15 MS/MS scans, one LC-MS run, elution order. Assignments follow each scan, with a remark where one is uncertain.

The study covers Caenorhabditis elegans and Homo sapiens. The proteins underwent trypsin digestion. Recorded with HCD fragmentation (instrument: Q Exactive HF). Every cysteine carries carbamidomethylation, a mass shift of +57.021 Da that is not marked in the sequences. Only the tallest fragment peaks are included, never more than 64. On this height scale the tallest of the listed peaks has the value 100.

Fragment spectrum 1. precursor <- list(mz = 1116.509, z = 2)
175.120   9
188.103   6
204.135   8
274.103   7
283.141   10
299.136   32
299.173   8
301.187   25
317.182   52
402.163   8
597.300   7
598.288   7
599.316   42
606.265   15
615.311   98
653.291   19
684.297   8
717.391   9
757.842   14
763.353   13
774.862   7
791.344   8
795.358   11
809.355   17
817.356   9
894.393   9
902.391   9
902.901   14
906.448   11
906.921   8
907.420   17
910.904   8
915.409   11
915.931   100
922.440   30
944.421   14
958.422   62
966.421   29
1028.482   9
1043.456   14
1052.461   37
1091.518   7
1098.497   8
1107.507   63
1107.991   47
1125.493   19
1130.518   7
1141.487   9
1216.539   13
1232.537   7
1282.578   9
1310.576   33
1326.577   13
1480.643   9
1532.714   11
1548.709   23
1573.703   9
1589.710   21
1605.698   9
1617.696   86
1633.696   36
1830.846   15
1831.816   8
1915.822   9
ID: GASGEPGQP[Oxidation]GRDGQP[Oxidation]GHP[Oxidation]GQP[Oxidation]GK
Conf.: likely, 70%
Not ruled out: another sequence or form [long shot, 30%]
Peaks accounted for: 188.103 (a3), 204.135 (y2), 274.103 (int SGE), 283.141 (int PGQ), 299.136 (int GQP[Oxidation]), 299.173 (y3-H2O), 317.182 (y3), 402.163 (b5), 598.288 (y6-NH3), 606.265 (int P[Oxidation]GHP[Oxidation]GQ), 615.311 (y6), 684.297 (b8), 774.862 (y15(2+)), 809.355 (b17(2+)), 894.393 (b19(2+)), 906.921 (y18-H2O(2+)), 907.420 (y18-NH3(2+)), 915.931 (y18(2+)), 922.440 (y9), 958.422 (b20(2+)), 1043.456 (b22(2+)), 1107.507 (y11), 1107.991 (prec-NH3(2+)), 1125.493 (b12), 1282.578 (a14), 1310.576 (b14), 1480.643 (b16), 1548.709 (y15), 1589.710 (a17), 1617.696 (b17), 1830.846 (y18), 1915.822 (b20)

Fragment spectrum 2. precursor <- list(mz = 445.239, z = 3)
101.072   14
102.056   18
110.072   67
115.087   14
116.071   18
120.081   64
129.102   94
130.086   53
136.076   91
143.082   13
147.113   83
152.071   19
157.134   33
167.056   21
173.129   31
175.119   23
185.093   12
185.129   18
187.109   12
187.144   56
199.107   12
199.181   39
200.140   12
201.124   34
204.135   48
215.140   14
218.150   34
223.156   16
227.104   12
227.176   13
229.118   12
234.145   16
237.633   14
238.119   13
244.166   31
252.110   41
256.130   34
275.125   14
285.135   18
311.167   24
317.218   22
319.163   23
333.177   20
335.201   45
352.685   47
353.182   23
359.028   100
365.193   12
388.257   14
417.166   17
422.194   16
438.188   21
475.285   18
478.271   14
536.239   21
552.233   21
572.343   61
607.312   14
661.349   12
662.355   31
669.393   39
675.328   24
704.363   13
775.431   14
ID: FHH[Oxidation]NIPPSALGK
Conf.: likely, 65%
Not ruled out: FH[Oxidation]HNIPPSALGK [long shot, 5%]; another sequence or form [long shot, 30%]
Peaks accounted for, assuming the first: 110.072 (imm. H), 120.081 (imm. F), 129.102 (y1-H2O), 130.086 (y1-NH3), 147.113 (y1), 187.109 (y2-NH3), 204.135 (y2), 238.119 (int PSA-H2O), 256.130 (int PSA), 285.135 (b2), 317.218 (y3), 335.201 (y7(2+)), 353.182 (int PPSA), 388.257 (y4), 438.188 (b3), 475.285 (y5), 552.233 (b4), 572.343 (y6), 669.393 (y7)

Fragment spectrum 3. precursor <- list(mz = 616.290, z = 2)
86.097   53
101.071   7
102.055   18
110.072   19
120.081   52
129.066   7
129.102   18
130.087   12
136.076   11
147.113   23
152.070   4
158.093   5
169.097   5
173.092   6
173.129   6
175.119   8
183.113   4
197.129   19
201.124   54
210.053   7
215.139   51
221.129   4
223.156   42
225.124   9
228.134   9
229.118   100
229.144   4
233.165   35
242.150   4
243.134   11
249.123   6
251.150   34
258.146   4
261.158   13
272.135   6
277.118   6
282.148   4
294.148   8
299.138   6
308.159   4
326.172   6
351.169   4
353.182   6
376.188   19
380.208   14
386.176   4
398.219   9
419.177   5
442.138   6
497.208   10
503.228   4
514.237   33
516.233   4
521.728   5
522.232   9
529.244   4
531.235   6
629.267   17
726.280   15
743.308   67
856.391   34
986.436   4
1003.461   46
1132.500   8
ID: VEFINDQNN[Ammonia-loss]R
Conf.: toss-up, 45%
Not ruled out: VEFINDQN[Ammonia-loss]NR [long shot, 25%]; another sequence or form [long shot, 30%]
Peaks accounted for, assuming the first: 86.097 (imm. L/I), 101.071 (imm. Q), 102.055 (imm. E), 120.081 (imm. F), 158.093 (y1-NH3), 175.119 (y1), 201.124 (a2), 228.134 (int IN), 229.118 (b2), 233.165 (int FI-CO), 249.123 (int EF-CO), 261.158 (int FI), 272.135 (y2), 277.118 (int EF), 376.188 (b3), 386.176 (y3), 497.208 (y4-NH3), 514.237 (y4), 629.267 (y5), 726.280 (y6-NH3), 743.308 (y6), 856.391 (y7), 986.436 (y8-NH3), 1003.461 (y8), 1132.500 (y9)

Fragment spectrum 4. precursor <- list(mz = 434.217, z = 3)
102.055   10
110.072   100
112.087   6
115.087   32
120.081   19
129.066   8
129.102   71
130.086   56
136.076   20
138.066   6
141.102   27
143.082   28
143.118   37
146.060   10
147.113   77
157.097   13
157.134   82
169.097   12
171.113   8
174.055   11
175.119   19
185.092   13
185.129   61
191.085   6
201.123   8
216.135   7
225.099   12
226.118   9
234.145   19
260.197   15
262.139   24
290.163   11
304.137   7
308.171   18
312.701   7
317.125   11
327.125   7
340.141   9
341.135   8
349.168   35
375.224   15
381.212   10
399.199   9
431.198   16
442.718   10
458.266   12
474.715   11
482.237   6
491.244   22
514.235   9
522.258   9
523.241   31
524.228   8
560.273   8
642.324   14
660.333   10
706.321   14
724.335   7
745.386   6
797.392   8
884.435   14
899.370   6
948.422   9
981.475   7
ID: LAAPSHW[Oxidation]M[Oxidation]LDK
Conf.: very likely, 90%
Protein's organism: Caenorhabditis elegans; Order not fixed by the main ion series: L1-A2
Peaks accounted for: 110.072 (imm. H), 115.087 (int AA-CO), 129.102 (y1-H2O), 130.086 (y1-NH3), 141.102 (int AP-CO), 143.082 (int AA), 147.113 (y1), 157.097 (int PS-CO), 157.134 (a2), 169.097 (int AP), 185.092 (int PS), 185.129 (b2), 225.099 (int SH), 262.139 (y2), 340.141 (int HW[Oxidation]), 375.224 (y3), 399.199 (y6-CH4SO(2+)), 431.198 (y6(2+)), 442.718 (y7-CH4SO(2+)), 474.715 (y7(2+)), 491.244 (y8-CH4SO(2+)), 514.235 (y8-H2O(2+)), 522.258 (y4), 523.241 (y8(2+)), 524.228 (int PSHW[Oxidation]), 660.333 (y5-CH4SO), 706.321 (y5-H2O), 724.335 (y5), 797.392 (y6-CH4SO), 948.422 (y7), 981.475 (y8-CH4SO)

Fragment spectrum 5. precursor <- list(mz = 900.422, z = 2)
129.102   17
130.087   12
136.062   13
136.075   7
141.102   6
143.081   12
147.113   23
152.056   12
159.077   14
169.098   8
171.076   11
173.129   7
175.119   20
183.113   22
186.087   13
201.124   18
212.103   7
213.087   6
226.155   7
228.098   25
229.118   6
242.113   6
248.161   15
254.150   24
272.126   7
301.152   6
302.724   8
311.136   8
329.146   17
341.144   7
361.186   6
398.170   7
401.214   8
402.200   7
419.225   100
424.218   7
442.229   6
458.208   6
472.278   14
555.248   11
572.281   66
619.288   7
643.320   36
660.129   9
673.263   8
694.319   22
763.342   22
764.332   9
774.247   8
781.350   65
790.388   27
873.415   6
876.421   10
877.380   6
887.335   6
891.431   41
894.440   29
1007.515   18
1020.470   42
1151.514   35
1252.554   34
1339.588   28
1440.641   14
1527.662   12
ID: LSASTSTMETFAPNGER as its M+1 isotope
Conf.: near certain, 99%
Protein's organism: Caenorhabditis elegans; Order not fixed by the main ion series: L1-S2, P13-N14, G15-E16
Peaks accounted for: 141.102 (int AP-CO), 159.077 (int SA), 169.098 (int AP), 173.129 (a2), 175.119 (y1), 183.113 (b2-H2O), 201.124 (b2), 212.103 (int PN), 254.150 (b3-H2O), 361.186 (y3), 442.229 (b5-H2O), 458.208 (y4-NH3), 555.248 (y5-NH3), 572.281 (y5), 643.320 (y6), 764.332 (y14(2+)), 790.388 (y7), 873.415 (y8-H2O), 891.431 (y8), 1020.470 (y9), 1151.514 (y10), 1252.554 (y11), 1339.588 (y12), 1440.641 (y13), 1527.662 (y14)

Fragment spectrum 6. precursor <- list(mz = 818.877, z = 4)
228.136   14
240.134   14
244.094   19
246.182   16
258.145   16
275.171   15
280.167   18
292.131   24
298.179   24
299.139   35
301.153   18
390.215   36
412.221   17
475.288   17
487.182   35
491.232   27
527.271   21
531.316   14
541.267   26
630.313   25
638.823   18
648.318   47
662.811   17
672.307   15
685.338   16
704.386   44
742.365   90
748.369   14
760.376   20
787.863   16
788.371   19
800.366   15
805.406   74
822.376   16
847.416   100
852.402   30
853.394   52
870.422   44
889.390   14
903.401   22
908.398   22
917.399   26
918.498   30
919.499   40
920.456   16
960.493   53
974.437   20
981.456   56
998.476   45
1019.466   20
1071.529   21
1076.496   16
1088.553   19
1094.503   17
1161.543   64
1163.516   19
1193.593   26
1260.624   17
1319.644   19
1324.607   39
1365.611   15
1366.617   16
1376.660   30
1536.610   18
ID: SPINEMSSDRVVDSGSN[Deamidated]GIYYQQGGTHGWK as its M+2 isotope
Conf.: very likely, 90%
Protein's organism: Caenorhabditis elegans; Order not fixed by the main ion series: S1-I3, S7-G15, S16-G18, G25-T26, G28-K30
Peaks accounted for: 228.136 (int IN), 244.094 (int NE), 280.167 (b3-H2O), 292.131 (int YQ), 298.179 (b3), 390.215 (y3), 412.221 (b4), 491.232 (y9-NH3(2+)), 527.271 (y4), 541.267 (b5), 662.811 (y11(2+)), 672.307 (b6), 685.338 (y6), 742.365 (y7), 787.863 (b15(2+)), 788.371 (b15(2+) M+1), 822.376 (b16-H2O(2+)), 852.402 (y8-H2O), 853.394 (y8-NH3), 870.422 (y8), 908.398 (b18-H2O(2+)), 917.399 (b18(2+)), 981.456 (y9-NH3), 998.476 (y9), 1019.466 (y19-NH3(2+)), 1161.543 (y10), 1324.607 (y11), 1365.611 (y25(2+))

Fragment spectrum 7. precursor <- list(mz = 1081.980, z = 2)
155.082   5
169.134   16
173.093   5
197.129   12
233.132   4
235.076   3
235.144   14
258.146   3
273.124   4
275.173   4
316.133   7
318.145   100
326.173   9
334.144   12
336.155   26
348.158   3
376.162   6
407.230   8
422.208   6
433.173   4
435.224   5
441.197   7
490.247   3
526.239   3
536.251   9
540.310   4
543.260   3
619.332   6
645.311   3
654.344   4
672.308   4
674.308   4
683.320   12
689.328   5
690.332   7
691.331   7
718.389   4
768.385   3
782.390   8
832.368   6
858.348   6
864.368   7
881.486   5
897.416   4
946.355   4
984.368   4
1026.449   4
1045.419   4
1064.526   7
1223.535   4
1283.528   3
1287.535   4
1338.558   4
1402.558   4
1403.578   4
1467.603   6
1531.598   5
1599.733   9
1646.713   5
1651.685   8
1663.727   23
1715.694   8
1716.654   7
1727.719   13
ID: ATYVPVEDN[Deamidated]MEEVFNM[Oxidation]QK as its M+2 isotope
Conf.: very likely, 90%
Protein's organism: Caenorhabditis elegans; Order not fixed by the main ion series: A1-T2, P5-E12, Q17-K18
Peaks accounted for: 155.082 (b2-H2O), 173.093 (b2), 258.146 (y2-NH3), 275.173 (y2), 318.145 (b3-H2O), 326.173 (int PVE), 336.155 (b3), 407.230 (a4), 422.208 (y3), 435.224 (b4), 441.197 (int PVED), 536.251 (y4), 683.320 (y5), 718.389 (y6-CH4SO), 782.390 (y6)

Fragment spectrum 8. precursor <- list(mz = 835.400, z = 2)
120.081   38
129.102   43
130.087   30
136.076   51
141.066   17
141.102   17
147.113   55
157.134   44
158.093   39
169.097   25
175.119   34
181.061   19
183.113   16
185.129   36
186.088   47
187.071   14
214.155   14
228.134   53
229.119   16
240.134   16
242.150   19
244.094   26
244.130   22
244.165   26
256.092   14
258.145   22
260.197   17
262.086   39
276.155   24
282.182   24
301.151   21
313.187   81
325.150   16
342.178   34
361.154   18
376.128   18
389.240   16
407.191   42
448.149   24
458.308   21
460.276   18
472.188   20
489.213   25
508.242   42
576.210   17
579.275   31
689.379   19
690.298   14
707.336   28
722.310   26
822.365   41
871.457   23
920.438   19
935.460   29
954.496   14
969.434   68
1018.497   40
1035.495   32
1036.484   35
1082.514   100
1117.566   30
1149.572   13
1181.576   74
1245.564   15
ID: LNNM[Oxidation]VLFDQATYD[Dehydrated]K
Conf.: very likely, 90%
Protein's organism: Caenorhabditis elegans; Order not fixed by the main ion series: L1-N2
Peaks accounted for: 120.081 (imm. F), 129.102 (y1-H2O), 130.087 (y1-NH3), 136.076 (imm. Y), 147.113 (y1), 228.134 (b2), 244.094 (int DQ), 244.130 (y2), 262.086 (int NM[Oxidation]), 301.151 (int QAT), 325.150 (b3-NH3), 342.178 (b3), 361.154 (int NM[Oxidation]V), 376.128 (int NNM[Oxidation]), 407.191 (y3), 472.188 (b4-NH3), 489.213 (b4), 508.242 (y4), 579.275 (y5), 707.336 (y6), 822.365 (y7), 969.434 (y8), 1082.514 (y9), 1181.576 (y10)

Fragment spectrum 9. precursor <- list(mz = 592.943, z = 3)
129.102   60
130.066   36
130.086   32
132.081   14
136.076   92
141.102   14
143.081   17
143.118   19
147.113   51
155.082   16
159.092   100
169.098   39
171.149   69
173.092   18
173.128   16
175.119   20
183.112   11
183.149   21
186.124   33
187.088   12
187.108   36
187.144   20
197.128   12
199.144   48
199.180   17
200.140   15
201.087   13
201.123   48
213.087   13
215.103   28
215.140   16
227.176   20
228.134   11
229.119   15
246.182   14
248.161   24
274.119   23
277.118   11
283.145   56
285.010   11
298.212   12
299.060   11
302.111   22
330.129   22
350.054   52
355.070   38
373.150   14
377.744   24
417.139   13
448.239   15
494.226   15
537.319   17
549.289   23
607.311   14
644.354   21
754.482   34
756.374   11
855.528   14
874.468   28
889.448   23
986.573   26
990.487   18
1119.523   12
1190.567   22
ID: VDDWAAETAT[Dehydrated]WTAETK
Conf.: likely, 75%
Not ruled out: VDDWAAET[Dehydrated]ATWTAETK [long shot, 10%]; another sequence or form [long shot, 15%]
Protein's organism: Caenorhabditis elegans
Peaks accounted for, assuming the first: 129.102 (y1-H2O), 130.086 (y1-NH3), 147.113 (y1), 159.092 (imm. W), 187.108 (a2), 215.103 (b2), 248.161 (y2), 330.129 (b3), 373.150 (int DWA), 417.139 (int DDW), 448.239 (y4), 549.289 (y5), 889.448 (y8), 990.487 (y9), 1119.523 (y10), 1190.567 (y11)

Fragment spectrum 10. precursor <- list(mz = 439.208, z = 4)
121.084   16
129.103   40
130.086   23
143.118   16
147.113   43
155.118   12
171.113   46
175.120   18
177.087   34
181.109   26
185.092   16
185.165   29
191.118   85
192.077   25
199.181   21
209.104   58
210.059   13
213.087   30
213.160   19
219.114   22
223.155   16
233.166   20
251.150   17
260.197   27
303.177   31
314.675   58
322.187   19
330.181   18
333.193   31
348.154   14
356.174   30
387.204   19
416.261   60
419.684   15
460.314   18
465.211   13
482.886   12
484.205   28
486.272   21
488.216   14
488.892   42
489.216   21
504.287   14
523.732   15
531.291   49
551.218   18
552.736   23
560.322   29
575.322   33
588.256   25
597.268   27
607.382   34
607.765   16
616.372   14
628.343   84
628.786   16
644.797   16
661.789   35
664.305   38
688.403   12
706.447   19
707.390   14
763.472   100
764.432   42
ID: no peptide assigned

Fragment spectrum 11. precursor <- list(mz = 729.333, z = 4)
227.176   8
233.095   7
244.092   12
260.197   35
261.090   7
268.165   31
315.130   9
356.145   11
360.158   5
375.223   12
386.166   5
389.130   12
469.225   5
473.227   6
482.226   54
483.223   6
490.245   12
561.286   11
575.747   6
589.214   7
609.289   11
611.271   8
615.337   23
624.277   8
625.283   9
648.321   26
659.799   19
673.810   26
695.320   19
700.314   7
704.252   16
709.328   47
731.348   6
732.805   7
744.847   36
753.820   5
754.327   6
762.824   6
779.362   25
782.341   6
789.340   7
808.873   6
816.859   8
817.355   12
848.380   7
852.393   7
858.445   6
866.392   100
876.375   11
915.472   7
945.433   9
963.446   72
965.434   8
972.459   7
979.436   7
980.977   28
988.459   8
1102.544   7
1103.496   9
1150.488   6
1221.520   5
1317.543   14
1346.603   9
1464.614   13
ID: VCVFGDQHH[Oxidation]LDEAAAGDIPSMSADDLK
Conf.: long shot, 20%
Not ruled out: VCVFGDQH[Oxidation]HLDEAAAGDIPSMSADDLK [long shot, 20%]; another sequence or form [toss-up, 60%]
Peaks accounted for, assuming the first: 244.092 (int DQ), 260.197 (y2), 315.130 (int AAGD), 375.223 (y3), 389.130 (int SADD), 473.227 (y4-NH3), 482.226 (y9(2+)), 561.286 (y5), 648.321 (y6), 731.348 (y15(2+)), 753.820 (b13-H2O(2+)), 754.327 (b13-H2O(2+) M+1), 762.824 (b13(2+)), 779.362 (y7), 789.340 (b14-H2O(2+)), 848.380 (y8-H2O), 866.392 (y8), 945.433 (y9-H2O), 963.446 (y9)

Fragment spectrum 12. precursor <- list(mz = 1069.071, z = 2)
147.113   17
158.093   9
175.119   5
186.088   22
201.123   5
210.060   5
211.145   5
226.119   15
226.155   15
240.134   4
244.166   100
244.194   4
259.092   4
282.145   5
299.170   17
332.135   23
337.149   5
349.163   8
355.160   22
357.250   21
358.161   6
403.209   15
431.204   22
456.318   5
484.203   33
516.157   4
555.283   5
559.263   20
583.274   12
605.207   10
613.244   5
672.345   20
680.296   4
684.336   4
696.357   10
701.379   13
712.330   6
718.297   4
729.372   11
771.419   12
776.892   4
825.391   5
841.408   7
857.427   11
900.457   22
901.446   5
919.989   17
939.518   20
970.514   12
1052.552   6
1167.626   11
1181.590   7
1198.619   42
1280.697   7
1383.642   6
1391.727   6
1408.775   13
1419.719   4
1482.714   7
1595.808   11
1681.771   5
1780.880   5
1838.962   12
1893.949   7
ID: NALPD[Dehydrated]HVQIVEPQEEVLPK
Conf.: very likely, 85%
Not ruled out: another sequence or form [long shot, 15%]
Protein's organism: Caenorhabditis elegans; Order not fixed by the main ion series: N1-A2, P4-V7, V10-E11, P12-E14
Peaks accounted for: 147.113 (y1), 158.093 (a2), 186.088 (b2), 211.145 (int LP), 226.119 (int PQ), 226.155 (y2-H2O), 244.166 (y2), 259.092 (int EE), 282.145 (b3-NH3), 299.170 (b3), 332.135 (int PD[Dehydrated]H), 337.149 (int EPQ-H2O), 355.160 (int EPQ), 357.250 (y3), 358.161 (int EEV), 431.204 (int PD[Dehydrated]HV), 456.318 (y4), 484.203 (int EPQE), 559.263 (int PD[Dehydrated]HVQ), 583.274 (int PQEEV), 672.345 (int PD[Dehydrated]HVQI), 696.357 (int PQEEVL), 712.330 (b7-NH3), 729.372 (b7), 776.892 (b14(2+)), 841.408 (b15(2+)), 857.427 (b8), 919.989 (y16(2+)), 939.518 (y8), 970.514 (b9), 1052.552 (b10-NH3), 1167.626 (y10), 1181.590 (b11-NH3), 1198.619 (b11), 1280.697 (y11), 1391.727 (y12-NH3), 1408.775 (y12), 1780.880 (b16), 1838.962 (y16), 1893.949 (b17)

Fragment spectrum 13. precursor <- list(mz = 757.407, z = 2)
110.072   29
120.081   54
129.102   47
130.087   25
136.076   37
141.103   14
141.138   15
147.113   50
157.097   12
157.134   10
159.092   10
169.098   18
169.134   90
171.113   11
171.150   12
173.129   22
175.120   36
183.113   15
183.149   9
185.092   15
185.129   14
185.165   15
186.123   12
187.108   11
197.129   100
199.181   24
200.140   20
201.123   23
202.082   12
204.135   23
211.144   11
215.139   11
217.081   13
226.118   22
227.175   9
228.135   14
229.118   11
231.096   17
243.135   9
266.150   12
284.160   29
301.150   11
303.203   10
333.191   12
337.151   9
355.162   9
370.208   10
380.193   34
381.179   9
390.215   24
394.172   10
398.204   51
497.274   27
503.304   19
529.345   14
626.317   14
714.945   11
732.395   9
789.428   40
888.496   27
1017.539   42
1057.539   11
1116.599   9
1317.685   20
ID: [Delta:H(2)C(2)]-VASNVEVGTQLGWK
Conf.: very likely, 90%
Protein's organism: Caenorhabditis elegans; Order not fixed by the main ion series: V1-A2, G8-Q10
Peaks accounted for: 129.102 (y1-H2O), 130.087 (y1-NH3), 147.113 (y1), 157.097 (int VG), 159.092 (imm. W), 169.134 (a2), 171.113 (int LG), 197.129 (b2), 201.123 (int VE-CO), 202.082 (int SN), 229.118 (int VE), 266.150 (b3-H2O), 284.160 (b3), 301.150 (int SNV), 333.191 (y2), 370.208 (a4), 380.193 (b4-H2O), 381.179 (b4-NH3), 390.215 (y3), 398.204 (b4), 497.274 (b5), 503.304 (y4), 626.317 (b6), 789.428 (y7), 888.496 (y8), 1017.539 (y9), 1116.599 (y10), 1317.685 (y12)

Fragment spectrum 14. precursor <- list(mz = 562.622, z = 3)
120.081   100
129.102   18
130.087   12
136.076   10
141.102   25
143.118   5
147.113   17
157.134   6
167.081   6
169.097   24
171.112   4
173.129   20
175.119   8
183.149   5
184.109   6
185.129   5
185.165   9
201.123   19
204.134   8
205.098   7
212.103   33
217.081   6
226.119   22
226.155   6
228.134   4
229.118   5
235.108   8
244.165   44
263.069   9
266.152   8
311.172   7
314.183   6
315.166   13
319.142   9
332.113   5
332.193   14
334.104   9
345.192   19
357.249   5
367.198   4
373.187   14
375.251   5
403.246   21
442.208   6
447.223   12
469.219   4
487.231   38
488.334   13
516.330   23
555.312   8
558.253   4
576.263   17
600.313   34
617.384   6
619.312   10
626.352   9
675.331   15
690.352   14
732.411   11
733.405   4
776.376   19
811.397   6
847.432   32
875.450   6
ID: [Delta:H(2)C(2)]-AAGFNLPNVTVEDQGK
Conf.: very likely, 90%
Protein's organism: Caenorhabditis elegans; Order not fixed by the main ion series: A1-A2, P7-N8
Peaks accounted for: 120.081 (imm. F), 129.102 (y1-H2O), 130.087 (y1-NH3), 141.102 (a2), 147.113 (y1), 169.097 (b2), 173.129 (int VT-CO), 184.109 (int PN-CO), 201.123 (int VT), 204.134 (y2), 205.098 (int GF), 212.103 (int PN), 226.119 (b3), 228.134 (int NL), 229.118 (int VE), 311.172 (int PNV), 314.183 (y3-H2O), 315.166 (y3-NH3), 319.142 (int GFN), 332.193 (y3), 345.192 (a4), 373.187 (b4), 447.223 (y4), 469.219 (b5-H2O), 487.231 (b5), 558.253 (y5-H2O), 576.263 (y5), 600.313 (b6), 675.331 (y6), 776.376 (y7), 875.450 (y8)

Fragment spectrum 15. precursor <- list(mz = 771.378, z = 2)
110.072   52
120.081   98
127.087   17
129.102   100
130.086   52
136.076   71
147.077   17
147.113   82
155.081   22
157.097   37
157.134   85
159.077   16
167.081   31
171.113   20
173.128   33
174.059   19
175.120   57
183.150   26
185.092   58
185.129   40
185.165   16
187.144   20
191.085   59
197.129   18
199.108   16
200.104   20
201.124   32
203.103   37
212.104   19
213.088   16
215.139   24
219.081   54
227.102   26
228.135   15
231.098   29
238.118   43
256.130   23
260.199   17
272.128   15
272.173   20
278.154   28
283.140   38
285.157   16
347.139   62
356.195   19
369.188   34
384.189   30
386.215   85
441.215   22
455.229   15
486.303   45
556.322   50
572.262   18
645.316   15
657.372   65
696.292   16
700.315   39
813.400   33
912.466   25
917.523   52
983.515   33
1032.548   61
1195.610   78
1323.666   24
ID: SSPSAQAVLGAMYMK as its M+1 isotope
Conf.: very likely, 85%
Not ruled out: SSPSAQ[Deamidated]AVLGAMYMK [long shot, 5%]
Protein's organism: Caenorhabditis elegans; Order not fixed by the main ion series: S1-P3, S4-Q6, G10-A11
Peaks accounted for, assuming the first: 129.102 (y1-H2O), 130.086 (y1-NH3), 136.076 (imm. Y), 147.077 (a2), 147.113 (y1), 272.128 (b3), 278.154 (y2), 441.215 (y3), 572.262 (y4), 700.315 (y6), 813.400 (y7), 912.466 (y8), 983.515 (y9)